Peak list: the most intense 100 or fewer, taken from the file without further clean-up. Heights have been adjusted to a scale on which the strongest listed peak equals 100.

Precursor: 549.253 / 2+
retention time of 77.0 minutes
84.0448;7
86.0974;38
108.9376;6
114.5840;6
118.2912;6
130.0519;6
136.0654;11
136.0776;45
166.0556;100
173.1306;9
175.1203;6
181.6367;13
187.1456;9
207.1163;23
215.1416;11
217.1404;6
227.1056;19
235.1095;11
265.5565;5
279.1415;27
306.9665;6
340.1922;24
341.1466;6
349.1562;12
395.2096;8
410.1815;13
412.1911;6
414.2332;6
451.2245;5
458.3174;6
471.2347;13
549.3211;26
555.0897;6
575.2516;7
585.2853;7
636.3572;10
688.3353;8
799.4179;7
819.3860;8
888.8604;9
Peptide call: YANPEIMIM[Oxidation] (0.99)
Mods: oxidation on M9; Calculated monoisotopic mass: 1096.4933 Da; Explained intensity: 67%; Bond coverage: 6 of 8; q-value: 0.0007
Peaks accounted for: 84.0448: Imm-E-H2O | 86.0974: Imm-L/I | 136.0776: Imm-Y | 166.0556: y1+ | 207.1163: a2+ | 215.1416: y2-CH4SO+ | 227.1056: int(PE) | 235.1095: b2+ | 279.1415: y2+ | 340.1922: int(PEI) | 341.1466: int(NPE) | 349.1562: b3+ | 410.1815: y3+ | 471.2347: int(PEIM) | 575.2516: b5+ | 688.3353: b6+ | 819.3860: b7+

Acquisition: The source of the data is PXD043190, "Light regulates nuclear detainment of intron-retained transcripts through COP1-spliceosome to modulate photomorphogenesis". Source species: Arabidopsis thaliana. Immunoprecipitation of tagged DCS proteins, on-bead Lys-C/trypsin digestion, StageTip cleanup; Easy-nLC 1200 with a 35 cm C18 column, 75 min gradient; Orbitrap Eclipse DDA with HCD fragmentation and ion-trap MS2. Sample details: genotype: DCS2 overexpression (YFP tag); treatment: immunoprecipitation bait DCS2 (YFP tag). The digest was prepared with trypsin. Fragmented by HCD.